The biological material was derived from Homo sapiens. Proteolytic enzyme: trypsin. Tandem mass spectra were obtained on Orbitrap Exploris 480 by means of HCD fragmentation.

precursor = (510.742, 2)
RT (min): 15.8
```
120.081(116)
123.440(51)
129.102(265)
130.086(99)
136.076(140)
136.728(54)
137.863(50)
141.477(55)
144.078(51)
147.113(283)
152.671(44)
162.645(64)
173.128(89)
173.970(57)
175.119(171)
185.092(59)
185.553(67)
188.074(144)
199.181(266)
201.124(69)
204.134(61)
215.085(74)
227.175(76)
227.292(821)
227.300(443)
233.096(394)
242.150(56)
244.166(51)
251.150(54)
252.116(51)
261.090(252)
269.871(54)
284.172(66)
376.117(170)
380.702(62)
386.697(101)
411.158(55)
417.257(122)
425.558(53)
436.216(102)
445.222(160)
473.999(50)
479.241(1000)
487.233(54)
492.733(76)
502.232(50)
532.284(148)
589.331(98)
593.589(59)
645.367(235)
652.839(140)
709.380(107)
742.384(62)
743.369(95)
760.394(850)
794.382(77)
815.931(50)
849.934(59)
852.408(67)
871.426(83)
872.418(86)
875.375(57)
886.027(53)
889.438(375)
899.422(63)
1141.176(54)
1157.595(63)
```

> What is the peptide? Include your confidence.
#1 MEDLDRNK: secure

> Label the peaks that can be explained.
y1-H2O at 129.102, y1-NH3 at 130.086, y1 at 147.113, a2 at 233.096, b2 at 261.090, b3 at 376.117, y6++ at 380.702, y3 at 417.257, y7-H2O++ at 436.216, y7++ at 445.222, precursor-NH3++ at 502.232, y4 at 532.284, y5 at 645.367, y6-H2O at 742.384, y6-NH3 at 743.369, y6 at 760.394, y7-H2O at 871.426, y7-NH3 at 872.418, y7 at 889.438

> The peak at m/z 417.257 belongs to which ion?
The ion y3 gives the peak at m/z 417.257; it corresponds to the last 3 residues (RNK), charge 1+.

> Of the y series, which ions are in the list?
y1, y3, y4, y5, y6 and y7.

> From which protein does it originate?
Protein S100-A6 (S100A6, P06703), residues 57 to 64.